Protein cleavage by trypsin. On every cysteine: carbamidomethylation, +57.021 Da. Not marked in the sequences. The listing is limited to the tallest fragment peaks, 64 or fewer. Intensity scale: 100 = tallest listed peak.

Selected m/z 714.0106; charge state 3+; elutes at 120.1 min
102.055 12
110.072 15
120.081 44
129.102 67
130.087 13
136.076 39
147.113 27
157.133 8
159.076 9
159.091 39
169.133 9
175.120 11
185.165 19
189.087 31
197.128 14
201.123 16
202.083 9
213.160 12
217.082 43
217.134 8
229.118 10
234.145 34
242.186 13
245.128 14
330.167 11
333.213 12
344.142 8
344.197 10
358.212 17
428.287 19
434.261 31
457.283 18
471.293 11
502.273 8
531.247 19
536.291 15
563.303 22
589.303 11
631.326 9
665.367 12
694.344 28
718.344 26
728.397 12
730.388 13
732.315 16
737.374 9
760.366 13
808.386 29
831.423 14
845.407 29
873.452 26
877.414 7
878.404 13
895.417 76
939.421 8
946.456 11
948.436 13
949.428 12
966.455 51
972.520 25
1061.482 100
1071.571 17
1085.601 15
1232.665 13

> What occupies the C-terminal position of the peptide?
K, lysine.

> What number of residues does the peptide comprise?
19 residues in total.

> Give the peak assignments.
102.055: Imm-E; 129.102: y1-H2O+; 130.087: y1-NH3+; 147.113: y1+; 159.076: int. AS; 189.087: a2+; 201.123: int. TV; 202.083: int. SN; 217.082: b2+; 229.118: int. ID; 234.145: y2+; 242.186: int. LK; 330.167: b3+; 333.213: y3+; 434.261: y4+; 502.273: int. ELKM; 531.247: b9++; 563.303: y5+; 589.303: b5+; 694.344: y6+; 718.344: b6+; 808.386: y7+; 831.423: b7+; 877.414: y8-H2O+; 895.417: y8+; 946.456: b8+; 948.436: y9-H2O+; 949.428: y9-NH3+; 966.455: y9+; 1061.482: b9+

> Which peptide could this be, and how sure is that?
SELKMEIDDLASNMETVSK
P(correct): 0.99
Apparently also in the isolation window: VPFLVLECPNLK [z=2] - 197.128: b2+; 344.197: b3+; 457.283: b4+; 471.293: y4+; 631.326: y5+; 760.366: y6+; 873.452: y7+; 972.520: y8+; 1085.601: y9+; 1232.665: y10+